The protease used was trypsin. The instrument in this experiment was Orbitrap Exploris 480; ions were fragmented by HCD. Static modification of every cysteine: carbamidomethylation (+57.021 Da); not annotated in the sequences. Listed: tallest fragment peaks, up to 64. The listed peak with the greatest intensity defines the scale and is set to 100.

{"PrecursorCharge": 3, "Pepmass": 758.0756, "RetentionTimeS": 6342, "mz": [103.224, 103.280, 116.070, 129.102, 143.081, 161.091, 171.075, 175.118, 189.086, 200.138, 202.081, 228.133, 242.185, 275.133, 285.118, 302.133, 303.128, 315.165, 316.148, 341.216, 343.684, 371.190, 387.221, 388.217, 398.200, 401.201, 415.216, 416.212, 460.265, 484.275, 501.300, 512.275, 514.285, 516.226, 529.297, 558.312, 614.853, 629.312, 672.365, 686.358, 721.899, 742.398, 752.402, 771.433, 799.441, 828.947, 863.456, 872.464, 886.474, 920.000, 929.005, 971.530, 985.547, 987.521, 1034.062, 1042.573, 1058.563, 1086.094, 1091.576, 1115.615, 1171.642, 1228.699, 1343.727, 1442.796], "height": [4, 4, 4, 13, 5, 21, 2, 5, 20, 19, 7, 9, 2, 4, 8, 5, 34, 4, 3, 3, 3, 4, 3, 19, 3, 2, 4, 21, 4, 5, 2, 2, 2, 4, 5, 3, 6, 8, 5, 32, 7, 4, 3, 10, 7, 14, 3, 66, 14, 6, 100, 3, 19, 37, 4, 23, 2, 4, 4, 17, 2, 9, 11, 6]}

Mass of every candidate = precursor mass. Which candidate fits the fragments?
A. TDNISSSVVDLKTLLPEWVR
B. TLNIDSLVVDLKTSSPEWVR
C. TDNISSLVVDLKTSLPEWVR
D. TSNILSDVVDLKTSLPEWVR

It is D, TSNILSDVVDLKTSLPEWVR. b and y ions with a match: 6 for A, 5 for B, 17 for C and 26 for D.

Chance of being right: 0.99
Peak labels: a2 161.091, b2-H2O 171.075, y1 175.118, b2 189.086, NI-CO internal 200.138, SN internal 202.081, NI internal 228.133, LK internal 242.185, a3 275.133, b3-H2O 285.118, SDV internal 302.133, b3 303.128, SNI internal 315.165, LSD internal 316.148, NIL internal 341.216, y5²⁺ 343.684, a4 388.217, b4-H2O 398.200, SDVV internal 401.201, LSDV internal 415.216, b4 416.212, y3 460.265, a5 501.300, b5 529.297, y9²⁺ 558.312, y10²⁺ 614.853, y11²⁺ 672.365, y5 686.358, y12²⁺ 721.899, prec-NH3³⁺ 752.402, y13²⁺ 771.433, y6 799.441, y14²⁺ 828.947, y15-H2O²⁺ 863.456, y15²⁺ 872.464, y7 886.474, y16-H2O²⁺ 920.000, y16²⁺ 929.005, y17²⁺ 985.547, y8 987.521, y18-NH3²⁺ 1034.062, y18²⁺ 1042.573, y19²⁺ 1086.094, y9 1115.615, y10 1228.699, y11 1343.727, y12 1442.796